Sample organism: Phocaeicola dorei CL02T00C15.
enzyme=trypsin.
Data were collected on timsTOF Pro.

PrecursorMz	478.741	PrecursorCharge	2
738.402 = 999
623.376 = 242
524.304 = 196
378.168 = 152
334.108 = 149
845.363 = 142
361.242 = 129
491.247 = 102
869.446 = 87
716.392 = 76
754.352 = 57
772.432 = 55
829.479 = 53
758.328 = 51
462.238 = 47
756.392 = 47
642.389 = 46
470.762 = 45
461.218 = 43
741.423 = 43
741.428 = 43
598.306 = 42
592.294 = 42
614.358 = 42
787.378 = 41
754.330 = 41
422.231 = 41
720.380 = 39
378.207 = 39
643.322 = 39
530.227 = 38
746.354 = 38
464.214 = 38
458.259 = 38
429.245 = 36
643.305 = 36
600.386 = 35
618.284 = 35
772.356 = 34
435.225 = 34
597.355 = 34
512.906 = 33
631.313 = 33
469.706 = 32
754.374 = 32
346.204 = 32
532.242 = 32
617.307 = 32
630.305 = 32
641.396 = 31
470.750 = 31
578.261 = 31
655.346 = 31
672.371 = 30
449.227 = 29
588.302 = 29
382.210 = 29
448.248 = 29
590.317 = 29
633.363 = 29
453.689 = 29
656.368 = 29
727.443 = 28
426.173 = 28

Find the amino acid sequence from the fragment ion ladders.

From precursor m/z 478.741 and charge 2+, the neutral mass comes to 955.467 Da.

y ladder, starting at 19.018 for water plus a proton, read from the C-terminus:
y(n) 361.242: +342.224 = a gap that this step does not resolve
y(n) 524.304: +163.062 = Y
y(n) 623.376: +99.072 = V
y(n) 738.402: +115.026 = D
y(n) 869.446: +131.044 = M
From the last y ion up to MH+: 87.03 = S

Together the steps give SMDVY[342.224 Da], with each open stretch written as its mass.

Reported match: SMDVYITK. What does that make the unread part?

342.224 Da is ITK, whose residues add up to 342.227.
Whole peptide: calculated 955.468 Da, measured 955.467.

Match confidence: 0.99
Fragment annotation: 334.108 (b3), 361.242 (y3), 378.168 (internal DVY), 435.225 (y7++), 491.247 (internal DVYI), 524.304 (y4), 623.376 (y5), 720.380 (y6-H2O), 738.402 (y6), 869.446 (y7)